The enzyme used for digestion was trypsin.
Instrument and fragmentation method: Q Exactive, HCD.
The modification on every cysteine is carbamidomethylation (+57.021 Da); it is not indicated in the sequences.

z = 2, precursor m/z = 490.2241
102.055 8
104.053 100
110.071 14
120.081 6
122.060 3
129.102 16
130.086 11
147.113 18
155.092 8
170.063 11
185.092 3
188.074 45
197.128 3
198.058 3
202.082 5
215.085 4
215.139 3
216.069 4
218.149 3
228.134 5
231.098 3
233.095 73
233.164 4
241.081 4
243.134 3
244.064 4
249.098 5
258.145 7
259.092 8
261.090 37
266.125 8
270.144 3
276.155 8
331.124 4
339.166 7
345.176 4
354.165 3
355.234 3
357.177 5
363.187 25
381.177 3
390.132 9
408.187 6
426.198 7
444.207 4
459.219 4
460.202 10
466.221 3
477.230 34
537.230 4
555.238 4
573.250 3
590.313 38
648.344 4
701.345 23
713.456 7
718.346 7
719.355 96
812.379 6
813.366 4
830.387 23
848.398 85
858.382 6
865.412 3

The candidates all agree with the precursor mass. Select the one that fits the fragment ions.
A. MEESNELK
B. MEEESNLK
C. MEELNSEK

Choice C, MEELNSEK. How many b and y ions match? 6 for A, 6 for B and 9 for C.

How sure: 0.99
Fragment ions: 102.06 [immonium E]; 104.05 [immonium M]; 129.10 [y1-18]; 130.09 [y1-17]; 147.11 [y1]; 202.08 [internal NS]; 215.14 [internal EL-28]; 228.13 [internal LN]; 231.10 [internal EE-28]; 233.10 [a2]; 241.08 [internal EE-18]; 243.13 [internal EL]; 258.15 [y2-18]; 259.09 [internal EE]; 261.09 [b2]; 276.16 [y2]; 331.12 [internal NSE]; 339.17 [internal ELN-18]; 345.18 [y3-18]; 357.18 [internal ELN]; 363.19 [y3]; 390.13 [b3]; 444.21 [internal ELNS]; 459.22 [y4-18]; 460.20 [y4-17]; 477.23 [y4]; 590.31 [y5]; 701.35 [y6-18]; 719.36 [y6]; 830.39 [y7-18]; 848.40 [y7]